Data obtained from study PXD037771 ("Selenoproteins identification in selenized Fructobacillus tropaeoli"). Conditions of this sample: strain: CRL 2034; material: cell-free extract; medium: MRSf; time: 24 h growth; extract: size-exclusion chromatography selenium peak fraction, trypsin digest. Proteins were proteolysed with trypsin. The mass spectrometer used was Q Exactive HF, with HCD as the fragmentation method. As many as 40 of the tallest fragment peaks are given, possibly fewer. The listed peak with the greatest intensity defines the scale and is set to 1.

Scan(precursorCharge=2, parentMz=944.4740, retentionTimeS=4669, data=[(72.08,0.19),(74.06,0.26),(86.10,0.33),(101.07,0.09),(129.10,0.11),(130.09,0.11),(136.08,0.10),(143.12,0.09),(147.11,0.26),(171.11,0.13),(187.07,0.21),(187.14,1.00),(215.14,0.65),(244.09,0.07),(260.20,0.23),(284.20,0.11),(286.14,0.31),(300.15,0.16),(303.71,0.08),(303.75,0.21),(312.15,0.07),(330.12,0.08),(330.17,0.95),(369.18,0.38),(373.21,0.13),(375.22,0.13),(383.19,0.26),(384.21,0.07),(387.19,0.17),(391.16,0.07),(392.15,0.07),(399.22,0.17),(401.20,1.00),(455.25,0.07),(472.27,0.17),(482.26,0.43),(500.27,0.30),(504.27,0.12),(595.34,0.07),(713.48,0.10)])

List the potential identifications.
TLDAVIAYFDQFEDIK (99%)

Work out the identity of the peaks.
72.08	imm(V)
74.06	a1
86.10	imm(L/I)
101.07	imm(Q)
129.10	y1-H2O
130.09	y1-NH3
136.08	imm(Y)
143.12	internal AV-CO
147.11	y1
171.11	internal AV
187.07	internal DA
187.14	a2
215.14	b2
244.09	internal DQ
260.20	y2
284.20	internal AVI
286.14	internal DAV
300.15	internal LDA
312.15	b3-H2O
330.17	b3
373.21	a4
375.22	y3
383.19	b4-H2O
391.16	internal FDQ
392.15	internal FED
399.22	internal LDAV
401.20	b4
472.27	a5
482.26	b5-H2O
500.27	b5
504.27	y4
595.34	b6-H2O

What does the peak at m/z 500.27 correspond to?
m/z 500.27 corresponds to b5, i.e. the first 5 residues (TLDAV), charge 1+.

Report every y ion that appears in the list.
y1, y2, y3 and y4.

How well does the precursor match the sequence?
Compared with the calculated m/z (944.4724), the error amounts to +1.7 ppm.